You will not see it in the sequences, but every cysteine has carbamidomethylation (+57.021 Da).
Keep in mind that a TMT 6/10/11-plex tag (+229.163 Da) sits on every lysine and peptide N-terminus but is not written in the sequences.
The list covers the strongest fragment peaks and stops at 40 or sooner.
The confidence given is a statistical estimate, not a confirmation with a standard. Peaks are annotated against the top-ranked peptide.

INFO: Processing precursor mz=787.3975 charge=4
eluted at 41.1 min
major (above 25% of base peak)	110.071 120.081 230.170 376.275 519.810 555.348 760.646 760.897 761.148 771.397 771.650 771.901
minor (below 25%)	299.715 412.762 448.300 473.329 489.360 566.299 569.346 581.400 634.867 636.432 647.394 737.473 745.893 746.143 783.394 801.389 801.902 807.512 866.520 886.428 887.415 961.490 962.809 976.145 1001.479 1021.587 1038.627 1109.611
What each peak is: y1 +K at 376.28, y2 +L at 489.36, y3 +F at 636.43, y4 +T at 737.47, y5 +E at 866.52, y7 +NE at 1109.61, y11++ at 801.39, b3++ +LVR at 299.72, b5++ +PE at 412.76, b7 +VD at 1038.63, b7++ at 519.81, b8++ +V at 569.35, b3-NH3 at 581.40, b7-NH3 at 1021.59, precursor-CH4SO++++ at 771.40, imm(H) at 110.07, imm(F) at 120.08, whole tag at 230.17, precursor-CH4SO++++ isotope at 771.65, precursor-CH4SO++++ 2nd isotope at 771.90
Call: LVRPEVDVM[Oxidation]CTAFHDNEETFLK + a sodium ion in place of a proton (+21.982 Da) (site open)
Match confidence: 60%
Next best: LVRPEVDVMCTAFH[Oxidation]DNEETFLK with a sodium ion in place of a proton (+21.982 Da); the site is not settled (30%)
Positional isomers that this scan does not fully resolve.
Source protein: Albumin (ALB, P02768) | Position in protein: 139-160 | Precursor neutral mass: 3145.561 Da

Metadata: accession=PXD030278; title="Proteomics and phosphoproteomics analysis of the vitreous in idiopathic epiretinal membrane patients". Organism(s): Homo sapiens. The sample: material: vitreous humor. Proteins were cut into peptides with trypsin. Spectra were recorded on Orbitrap Exploris 480 using HCD fragmentation.